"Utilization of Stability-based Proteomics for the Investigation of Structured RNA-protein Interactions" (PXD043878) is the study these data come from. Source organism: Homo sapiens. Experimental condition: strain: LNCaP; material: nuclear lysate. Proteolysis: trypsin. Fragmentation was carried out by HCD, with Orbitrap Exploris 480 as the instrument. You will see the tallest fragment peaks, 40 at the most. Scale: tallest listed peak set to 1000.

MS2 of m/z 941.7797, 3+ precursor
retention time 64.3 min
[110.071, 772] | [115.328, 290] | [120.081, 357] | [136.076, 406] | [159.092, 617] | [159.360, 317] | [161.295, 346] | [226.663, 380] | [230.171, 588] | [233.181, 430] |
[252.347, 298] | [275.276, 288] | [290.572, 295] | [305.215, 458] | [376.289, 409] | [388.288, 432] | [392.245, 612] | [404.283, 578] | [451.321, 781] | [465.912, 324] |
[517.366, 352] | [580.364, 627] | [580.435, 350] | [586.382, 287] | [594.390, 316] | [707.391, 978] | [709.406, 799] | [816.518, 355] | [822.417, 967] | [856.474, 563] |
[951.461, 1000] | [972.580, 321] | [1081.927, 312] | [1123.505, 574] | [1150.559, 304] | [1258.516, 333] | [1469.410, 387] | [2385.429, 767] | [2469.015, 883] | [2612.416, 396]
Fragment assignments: 451.32: y1, 580.36: y2, 709.41: y3, 856.47: y4, 392.25: b1, 707.39: b4, 822.42: b5, 951.46: b6, 1123.51: b8, 120.08: immonium F, 159.09: immonium W, 305.22: tag ion
Peptide call: [TMTpro]-SSLDDEGDTQNIDSWFEEK[TMTpro]
Confidence: near certain
Molecular formula: C109[13C]14H185N25[15N]4O46 | Calculated monoisotopic mass: 2822.3380 Da | Share of listed intensity explained: 42% | Bond coverage: 9 of 18 | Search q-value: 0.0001 | From protein: Targeting protein for Xklp2 (TPX2, Q9ULW0) | Protein positions: 20-38 | Protein's organism: Homo sapiens | Measured neutral mass: 2822.317 Da | Termini: one end was not made by the enzyme